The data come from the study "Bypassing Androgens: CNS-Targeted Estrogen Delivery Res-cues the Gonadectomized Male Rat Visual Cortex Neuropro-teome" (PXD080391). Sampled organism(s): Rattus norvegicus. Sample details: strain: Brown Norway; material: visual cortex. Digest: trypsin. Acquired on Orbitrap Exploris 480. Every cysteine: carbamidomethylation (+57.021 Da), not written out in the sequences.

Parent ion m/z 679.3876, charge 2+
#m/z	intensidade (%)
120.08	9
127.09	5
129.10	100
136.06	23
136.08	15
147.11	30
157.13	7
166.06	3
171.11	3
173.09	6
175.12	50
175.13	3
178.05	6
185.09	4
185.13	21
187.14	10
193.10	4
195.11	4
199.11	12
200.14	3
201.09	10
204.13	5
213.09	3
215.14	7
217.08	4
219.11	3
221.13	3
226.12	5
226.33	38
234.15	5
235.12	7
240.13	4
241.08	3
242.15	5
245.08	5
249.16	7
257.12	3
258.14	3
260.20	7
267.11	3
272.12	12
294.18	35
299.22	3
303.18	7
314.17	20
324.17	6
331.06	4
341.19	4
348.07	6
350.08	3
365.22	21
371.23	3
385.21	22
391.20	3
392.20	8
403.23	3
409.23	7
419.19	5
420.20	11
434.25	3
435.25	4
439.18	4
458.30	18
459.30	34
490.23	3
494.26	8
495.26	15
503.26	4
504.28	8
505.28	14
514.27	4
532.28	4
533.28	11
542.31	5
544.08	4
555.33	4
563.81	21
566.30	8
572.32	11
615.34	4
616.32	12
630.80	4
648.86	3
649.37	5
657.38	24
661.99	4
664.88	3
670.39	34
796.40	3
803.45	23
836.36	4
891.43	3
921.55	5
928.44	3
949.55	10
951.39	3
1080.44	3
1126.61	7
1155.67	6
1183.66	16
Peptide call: LTPSRPSPLPHR
Match confidence: very likely, 90%
Modifications: none; Molecular formula: C60H100N20O16; Precursor mass error: -1.4 ppm; Matched intensity: 27%; Bond coverage: 4 of 11; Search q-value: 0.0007; From protein: KH domain-containing, RNA-binding, signal transduction-associated protein 1 (Khdrbs1, Q91V33); Location: 32-43; Taxon: Rattus norvegicus; Precursor neutral mass: 1356.761 Da
Marked peaks: 175.12 is y1, 294.18 is b3-H2O, 670.39 is parent-H2O 2+, 803.45 is y7, 563.81 is y10-NH3 2+, 1183.66 is b11, 505.28 is y4-NH3, 572.32 is y10 2+, 187.14 is a2, 949.55 is b9, 392.20 is y3-NH3, 1126.61 is y10-NH3, 215.14 is b2, 409.23 is y3, 1155.67 is a11, 921.55 is a9, 341.19 is internal-PSR, 555.33 is b5